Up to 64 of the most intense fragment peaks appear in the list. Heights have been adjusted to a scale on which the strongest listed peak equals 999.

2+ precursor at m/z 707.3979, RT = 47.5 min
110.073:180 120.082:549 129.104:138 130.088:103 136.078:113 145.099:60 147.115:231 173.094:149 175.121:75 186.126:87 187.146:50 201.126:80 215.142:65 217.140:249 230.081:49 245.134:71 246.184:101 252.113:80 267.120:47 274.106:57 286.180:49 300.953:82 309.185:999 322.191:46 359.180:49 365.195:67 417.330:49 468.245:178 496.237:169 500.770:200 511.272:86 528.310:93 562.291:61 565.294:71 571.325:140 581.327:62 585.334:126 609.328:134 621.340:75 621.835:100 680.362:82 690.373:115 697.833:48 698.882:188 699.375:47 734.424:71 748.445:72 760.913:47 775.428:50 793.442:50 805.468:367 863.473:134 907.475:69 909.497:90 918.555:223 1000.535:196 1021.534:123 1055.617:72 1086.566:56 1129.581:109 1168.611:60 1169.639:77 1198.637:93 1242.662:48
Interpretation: MINHIALNNFVK [very strong]
Chemical formula: C64H104N18O16S
Calculated monoisotopic mass: 1412.7598 Da
Backbone bonds with an ion: 10 of 11
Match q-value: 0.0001
Observed mass: 1412.781 Da
Order taken from the database: M1-I2
Ion assignments: 110.073: immonium H; 120.082: immonium F; 129.104: y1-H2O; 130.088: y1-NH3; 147.115: y1; 217.140: a2; 245.134: b2; 246.184: y2; 252.113: int NH; 359.180: b3; 365.195: int INH; 468.245: a4; 496.237: b4; 511.272: b9^2; 528.310: y9^2; 581.327: a5; 585.334: y10^2; 609.328: b5; 621.340: y5; 680.362: b6; 698.882: p-NH3^2; 734.424: y6; 775.428: b7-H2O; 793.442: b7; 805.468: y7; 907.475: b8; 918.555: y8; 1021.534: b9; 1055.617: y9; 1168.611: b10; 1169.639: y10
Apparently also in the isolation window: TAIEHDELLAFR, charge 2, m/z 707.88; its peaks: 173.094: b2; 175.121: y1; 286.180: b3; 322.191: y2; 748.445: y6; 863.473: y7; 1000.535: y8; 1129.581: y9; 1242.662: y10

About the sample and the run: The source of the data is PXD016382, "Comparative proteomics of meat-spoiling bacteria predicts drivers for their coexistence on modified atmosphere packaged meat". Five meat-spoiling bacteria (Brochothrix thermosphacta and four lactic acid bacteria of the genera Carnobacterium and Leuconostoc) were grown in a meat simulation medium under constant aeration with air, 100% N2, 30% CO2/70% O2 or 30% CO2/70% N2. The study asks how oxygen and carbon dioxide reshape each species' proteome, using label-free quantitative proteomics of exponential-phase cells from triplicate cultures. Experimental condition: material: bacterial cells; medium: meat simulation medium; time: exponential growth phase. Peptides were generated by digestion with trypsin. Acquired on Q Exactive HF-X with HCD.